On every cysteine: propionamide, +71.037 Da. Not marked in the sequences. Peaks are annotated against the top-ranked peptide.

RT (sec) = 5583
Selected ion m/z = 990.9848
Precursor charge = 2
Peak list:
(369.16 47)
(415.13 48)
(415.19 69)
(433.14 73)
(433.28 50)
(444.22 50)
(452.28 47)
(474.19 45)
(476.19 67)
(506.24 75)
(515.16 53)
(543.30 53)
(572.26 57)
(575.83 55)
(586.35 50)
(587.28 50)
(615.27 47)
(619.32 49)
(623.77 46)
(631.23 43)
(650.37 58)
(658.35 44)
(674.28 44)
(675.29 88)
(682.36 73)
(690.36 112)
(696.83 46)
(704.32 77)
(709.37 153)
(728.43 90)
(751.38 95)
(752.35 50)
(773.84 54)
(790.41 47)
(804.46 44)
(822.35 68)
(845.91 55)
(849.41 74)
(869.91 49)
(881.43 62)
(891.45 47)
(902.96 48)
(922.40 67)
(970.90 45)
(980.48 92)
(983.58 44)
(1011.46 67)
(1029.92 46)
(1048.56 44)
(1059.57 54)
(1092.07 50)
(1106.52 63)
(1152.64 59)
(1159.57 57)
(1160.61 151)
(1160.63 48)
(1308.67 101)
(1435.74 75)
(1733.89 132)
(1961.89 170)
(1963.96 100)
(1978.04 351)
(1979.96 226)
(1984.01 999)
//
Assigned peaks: 506.24 = y4, 619.32 = y5 +L, 690.36 = y6 +A, 1059.57 = y10, 1160.61 = y11 +T, 1435.74 = y13 +QF, 433.14 = b3 +EEC, 674.28 = b5 +LQ, 922.40 = b7 +FT, 709.37 = y13-18^2+, 415.13 = b3-18
Hits: {"EECLQFTANALALAMER": "very high, 99%"}
Elemental formula: C84H137N23O28S2 | Share of listed intensity explained: 16% | Observed mass: 1979.955 Da

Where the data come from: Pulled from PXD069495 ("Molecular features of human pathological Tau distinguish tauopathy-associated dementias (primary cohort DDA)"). The material is from Homo sapiens. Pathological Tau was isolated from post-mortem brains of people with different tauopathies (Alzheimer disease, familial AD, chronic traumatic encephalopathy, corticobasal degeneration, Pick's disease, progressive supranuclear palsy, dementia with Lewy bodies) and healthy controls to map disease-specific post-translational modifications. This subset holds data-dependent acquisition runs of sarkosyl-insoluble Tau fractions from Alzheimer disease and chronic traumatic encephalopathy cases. The sample: material: cerebral cortex; clinical group: chronic traumatic encephalopathy; extract: sarkosyl-insoluble fraction. For digestion, trypsin was used. Measured on timsTOF Pro.